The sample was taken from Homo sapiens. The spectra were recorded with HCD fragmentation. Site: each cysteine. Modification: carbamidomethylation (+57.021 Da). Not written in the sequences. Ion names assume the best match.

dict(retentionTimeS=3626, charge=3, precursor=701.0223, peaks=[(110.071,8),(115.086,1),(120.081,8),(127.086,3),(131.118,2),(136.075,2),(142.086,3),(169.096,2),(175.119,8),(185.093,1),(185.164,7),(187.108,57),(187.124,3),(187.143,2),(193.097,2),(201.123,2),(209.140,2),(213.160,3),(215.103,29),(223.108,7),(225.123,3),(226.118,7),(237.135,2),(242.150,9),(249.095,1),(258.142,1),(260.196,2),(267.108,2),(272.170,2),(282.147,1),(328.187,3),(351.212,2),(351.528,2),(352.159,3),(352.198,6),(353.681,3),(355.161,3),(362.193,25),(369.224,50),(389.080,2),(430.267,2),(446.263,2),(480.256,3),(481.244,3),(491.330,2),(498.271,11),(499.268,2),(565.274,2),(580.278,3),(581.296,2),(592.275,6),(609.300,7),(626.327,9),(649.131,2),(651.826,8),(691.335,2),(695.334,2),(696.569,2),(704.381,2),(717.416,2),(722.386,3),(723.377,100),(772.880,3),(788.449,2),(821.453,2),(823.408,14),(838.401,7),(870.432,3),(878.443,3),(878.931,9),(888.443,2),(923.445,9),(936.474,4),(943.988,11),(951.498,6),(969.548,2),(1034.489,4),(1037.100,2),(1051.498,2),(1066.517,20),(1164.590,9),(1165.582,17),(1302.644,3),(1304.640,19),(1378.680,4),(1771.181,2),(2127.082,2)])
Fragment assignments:
175.119 → y1 +R
272.170 → y2 +P
369.224 → y3 +P
498.271 → y4 +E
626.327 → y5 +Q
723.377 → y6 +P
362.193 → y6++
838.401 → y7 +D
951.498 → y8 +L
1066.517 → y9 +D
1165.582 → y10 +V
1302.644 → y11 +H
651.826 → y11++
772.880 → y13++ +LE
823.408 → y14++ +T
943.988 → y16++ +LQ
215.103 → b2 +DV
328.187 → b3 +L
936.474 → b8
1378.680 → b12
351.212 → y3-H2O
352.198 → y3-NH3
480.256 → y4-H2O
481.244 → y4-NH3
609.300 → y5-NH3
353.681 → y6-NH3++
878.443 → y15-H2O++
878.931 → y15-NH3++
187.108 → a2
185.164 → internal VL-CO
209.140 → internal HV-CO
213.160 → internal VL
226.118 → internal PQ
237.135 → internal HV
242.150 → internal LQ
267.108 → internal EH
352.159 → internal HVD
355.161 → internal PQE
110.071 → immonium H
Candidate: DVLQTLEHVDLDPQEPPR
Confidence: almost certain, 99%
Formula: C91H145N25O32
Precursor error: -1.7 ppm
Cleavages seen: 15 of 17
Organism: Homo sapiens
Residues the ladder does not order: D1-V2, L6-E7